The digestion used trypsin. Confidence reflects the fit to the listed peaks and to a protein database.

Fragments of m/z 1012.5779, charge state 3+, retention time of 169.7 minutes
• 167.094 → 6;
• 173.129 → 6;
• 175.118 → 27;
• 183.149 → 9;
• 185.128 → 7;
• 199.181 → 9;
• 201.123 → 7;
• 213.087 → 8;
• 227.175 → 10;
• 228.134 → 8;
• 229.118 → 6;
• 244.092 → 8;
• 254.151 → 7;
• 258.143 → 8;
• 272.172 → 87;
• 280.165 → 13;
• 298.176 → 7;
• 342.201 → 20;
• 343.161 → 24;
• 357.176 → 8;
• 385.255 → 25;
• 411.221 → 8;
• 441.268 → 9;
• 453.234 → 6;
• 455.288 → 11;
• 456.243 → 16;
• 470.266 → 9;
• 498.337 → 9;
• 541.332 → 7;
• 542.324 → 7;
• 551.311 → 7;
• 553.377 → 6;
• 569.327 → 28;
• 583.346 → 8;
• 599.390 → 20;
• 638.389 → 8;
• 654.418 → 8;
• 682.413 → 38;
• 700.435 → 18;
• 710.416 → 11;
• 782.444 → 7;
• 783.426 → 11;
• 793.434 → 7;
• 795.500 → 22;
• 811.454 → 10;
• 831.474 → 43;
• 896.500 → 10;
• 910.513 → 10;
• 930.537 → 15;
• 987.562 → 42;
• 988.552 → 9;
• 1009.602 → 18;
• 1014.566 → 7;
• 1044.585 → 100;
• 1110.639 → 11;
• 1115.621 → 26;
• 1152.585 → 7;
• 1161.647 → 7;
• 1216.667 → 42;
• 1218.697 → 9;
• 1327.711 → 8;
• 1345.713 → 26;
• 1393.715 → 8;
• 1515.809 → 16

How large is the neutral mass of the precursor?
The calculation (m/z − 1.00728) × 3 returns 3034.712 Da.

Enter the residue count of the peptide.
29 amino acid residues.

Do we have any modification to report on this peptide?
None.

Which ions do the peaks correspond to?
175.118 y(1)
272.172 y(2)
385.255 y(3)
498.337 y(4)
599.390 y(5)
700.435 y(6)
831.474 y(7)
930.537 y(8)
987.562 y(9)
1044.585 y(10)
1115.621 y(11)
1216.667 y(12)
1345.713 y(13)
1515.809 y(15)
228.134 b(2)
343.161 b(3)
456.243 b(4)
569.327 b(5)
682.413 b(6)
795.500 b(7)
910.513 b(8)
1009.602 b(9)
1110.639 b(10)
1327.711 y(13)-H2O
551.311 b(5)-H2O
541.332 a(5)
654.418 a(6)
173.129 VT-CO internal
199.181 LL-CO internal
201.123 VT internal
227.175 LL internal
229.118 DL internal
244.092 QD internal
258.143 SLG internal
280.165 VTP-H2O internal
298.176 VTP internal
342.201 DLL internal
357.176 QDL internal
441.268 LLDV internal
455.288 DLLL internal

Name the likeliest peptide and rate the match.
VQDLLLLDVTPLSLGLETAGGVMTTLIPR, 99%

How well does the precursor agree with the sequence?
By calculation the m/z is 1012.5735, which means an error of +4.3 ppm.

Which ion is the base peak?
m/z 1044.585 is assigned as y(10), that is, the last 10 residues (GGVMTTLIPR), charge 1+.